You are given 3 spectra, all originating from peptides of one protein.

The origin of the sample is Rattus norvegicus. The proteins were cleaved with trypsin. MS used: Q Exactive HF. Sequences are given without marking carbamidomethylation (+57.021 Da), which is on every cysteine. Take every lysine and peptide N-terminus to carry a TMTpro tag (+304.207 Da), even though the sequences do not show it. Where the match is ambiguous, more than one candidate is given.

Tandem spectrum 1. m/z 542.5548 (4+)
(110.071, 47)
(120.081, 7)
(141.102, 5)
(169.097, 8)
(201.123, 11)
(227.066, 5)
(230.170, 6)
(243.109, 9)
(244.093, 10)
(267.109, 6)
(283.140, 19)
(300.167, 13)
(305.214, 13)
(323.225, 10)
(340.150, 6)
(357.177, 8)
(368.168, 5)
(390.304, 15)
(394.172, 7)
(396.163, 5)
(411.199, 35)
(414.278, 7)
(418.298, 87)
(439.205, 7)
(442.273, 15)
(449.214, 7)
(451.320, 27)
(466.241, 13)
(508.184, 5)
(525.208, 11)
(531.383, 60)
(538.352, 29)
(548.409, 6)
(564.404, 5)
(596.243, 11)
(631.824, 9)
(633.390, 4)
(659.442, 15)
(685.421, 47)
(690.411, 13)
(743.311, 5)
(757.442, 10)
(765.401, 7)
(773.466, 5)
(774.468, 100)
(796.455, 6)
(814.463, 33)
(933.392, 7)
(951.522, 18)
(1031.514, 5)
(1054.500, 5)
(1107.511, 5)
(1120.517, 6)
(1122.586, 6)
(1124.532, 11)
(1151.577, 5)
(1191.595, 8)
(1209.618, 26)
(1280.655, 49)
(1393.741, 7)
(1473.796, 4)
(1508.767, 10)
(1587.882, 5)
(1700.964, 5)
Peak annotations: 451.320 -> y1; 538.352 -> y2; 685.421 -> y3; 814.463 -> y4; 951.522 -> y5; 1122.586 -> y7; 1209.618 -> y8; 1280.655 -> y9; 1393.741 -> y10; 1508.767 -> y11; 418.298 -> b1; 531.383 -> b2; 659.442 -> b3; 774.468 -> b4; 796.455 -> y4-H2O; 631.824 -> y9-H2O^2; 757.442 -> b4-NH3; 390.304 -> a1; 244.093 -> int(QD); 267.109 -> int(HE); 357.177 -> int(LQD); 396.163 -> int(SGNH); 110.071 -> imm H; 120.081 -> imm F; 305.214 -> tag ion
Candidates:
1) ILQDIASGNHEFSK (high, 99%)

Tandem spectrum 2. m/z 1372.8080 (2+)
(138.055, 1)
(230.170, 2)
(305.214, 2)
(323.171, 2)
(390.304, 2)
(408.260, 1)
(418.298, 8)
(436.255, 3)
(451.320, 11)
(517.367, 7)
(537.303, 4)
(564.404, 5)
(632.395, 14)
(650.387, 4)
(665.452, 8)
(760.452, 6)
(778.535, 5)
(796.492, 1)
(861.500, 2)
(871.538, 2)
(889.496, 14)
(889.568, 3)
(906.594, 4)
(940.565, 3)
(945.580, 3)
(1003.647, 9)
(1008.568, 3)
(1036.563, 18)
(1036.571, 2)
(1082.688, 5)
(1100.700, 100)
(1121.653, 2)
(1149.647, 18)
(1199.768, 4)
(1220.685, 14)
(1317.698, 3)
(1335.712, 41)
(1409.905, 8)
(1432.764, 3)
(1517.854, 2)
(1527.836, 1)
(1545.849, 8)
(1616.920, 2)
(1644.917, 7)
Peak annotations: 451.320 -> y1; 564.404 -> y2; 665.452 -> y3; 778.535 -> y4; 906.594 -> y5; 1003.647 -> y6; 1100.700 -> y7; 1199.768 -> y8; 1409.905 -> y10; 418.298 -> b1; 517.367 -> b2; 632.395 -> b3; 760.452 -> b4; 889.496 -> b5; 1036.563 -> b6; 1149.647 -> b7; 1220.685 -> b8; 1335.712 -> b9; 1432.764 -> b10; 1545.849 -> b11; 1644.917 -> b12; 889.568 -> y5-NH3; 1082.688 -> y7-H2O; 1317.698 -> b9-H2O; 1527.836 -> b11-H2O; 390.304 -> a1; 861.500 -> a5; 1008.568 -> a6; 1121.653 -> a7; 1517.854 -> a11; 1616.920 -> a12; 323.171 -> int(PPQ); 436.255 -> int(PPQL); 537.303 -> int(PPQLT); 650.387 -> int(PPQLTI); 305.214 -> tag ion
Candidates:
1) LVDQEFLADPLVPPQLTIK (high, 99%)

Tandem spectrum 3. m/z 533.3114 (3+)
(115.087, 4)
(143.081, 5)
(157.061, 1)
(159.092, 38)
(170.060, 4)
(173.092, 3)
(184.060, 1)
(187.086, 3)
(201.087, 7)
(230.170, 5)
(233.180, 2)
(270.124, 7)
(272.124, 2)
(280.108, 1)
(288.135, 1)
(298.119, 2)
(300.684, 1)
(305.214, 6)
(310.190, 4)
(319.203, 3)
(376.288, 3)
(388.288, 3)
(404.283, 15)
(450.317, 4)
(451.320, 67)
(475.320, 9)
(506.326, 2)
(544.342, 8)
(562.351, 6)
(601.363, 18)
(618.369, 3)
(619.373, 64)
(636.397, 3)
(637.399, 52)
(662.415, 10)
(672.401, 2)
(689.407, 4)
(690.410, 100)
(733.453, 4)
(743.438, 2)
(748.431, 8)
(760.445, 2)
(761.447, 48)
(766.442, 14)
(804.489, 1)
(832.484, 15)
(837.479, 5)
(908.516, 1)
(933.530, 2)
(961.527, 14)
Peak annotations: 451.320 -> y1; 637.399 -> y2; 319.203 -> y2^2; 766.442 -> y3; 837.479 -> y4; 908.516 -> y5; 404.283 -> b1; 475.320 -> b2; 562.351 -> b3; 619.373 -> b4; 690.410 -> b5; 761.447 -> b6; 832.484 -> b7; 961.527 -> b8; 748.431 -> y3-H2O; 544.342 -> b3-H2O; 601.363 -> b4-H2O; 672.401 -> b5-H2O; 743.438 -> b6-H2O; 376.288 -> a1; 662.415 -> a5; 733.453 -> a6; 804.489 -> a7; 933.530 -> a8; 115.087 -> int(AA-CO); 143.081 -> int(AA); 173.092 -> int(AE-CO); 201.087 -> int(AE); 272.124 -> int(AAE); 159.092 -> imm W; 305.214 -> tag ion
Candidates:
1) VASGAAAEWK (high, 99%)

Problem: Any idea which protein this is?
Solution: NADH-ubiquinone oxidoreductase 75 kDa subunit, mitochondrial (Ndufs1, Q66HF1).

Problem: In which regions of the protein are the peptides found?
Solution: ILQDIASGNHEFSK (451-464), VASGAAAEWK (502-511), LVDQEFLADPLVPPQLTIK (674-692).

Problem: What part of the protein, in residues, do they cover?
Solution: 6% (43 of 727 residues).